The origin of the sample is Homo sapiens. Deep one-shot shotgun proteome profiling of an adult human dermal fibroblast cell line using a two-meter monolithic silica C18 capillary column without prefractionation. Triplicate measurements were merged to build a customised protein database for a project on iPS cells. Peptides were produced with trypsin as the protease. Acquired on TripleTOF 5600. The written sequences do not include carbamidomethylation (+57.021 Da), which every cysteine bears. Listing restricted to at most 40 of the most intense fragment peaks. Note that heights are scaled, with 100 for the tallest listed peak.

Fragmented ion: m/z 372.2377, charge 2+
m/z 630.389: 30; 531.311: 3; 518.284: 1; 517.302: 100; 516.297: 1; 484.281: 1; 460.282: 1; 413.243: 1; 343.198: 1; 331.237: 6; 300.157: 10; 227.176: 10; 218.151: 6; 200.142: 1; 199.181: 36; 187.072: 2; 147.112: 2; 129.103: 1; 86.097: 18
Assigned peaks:
| m/z | ion |
|---|---|
| 147.112 | y1+ +K |
| 218.151 | y2+ +A |
| 331.237 | y3+ +L |
| 460.282 | y4+ +E |
| 517.302 | y5+ +G |
| 630.389 | y6+ +I |
| 227.176 | b2+ +LI |
| 413.243 | b4+ +GE |
| 129.103 | y1-H2O+ |
| 200.142 | y2-H2O+ |
| 199.181 | a2+ |
| 187.072 | internal GE |
| 300.157 | internal IGE |
| 86.097 | imm L/I |
Candidate: LIGELAK
Certainty: 99%
Mods: none | Calculated mass: 742.4589 Da | Cleavages seen: 6 of 6 | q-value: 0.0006 | Organism: Homo sapiens | Stretches of unproven order: none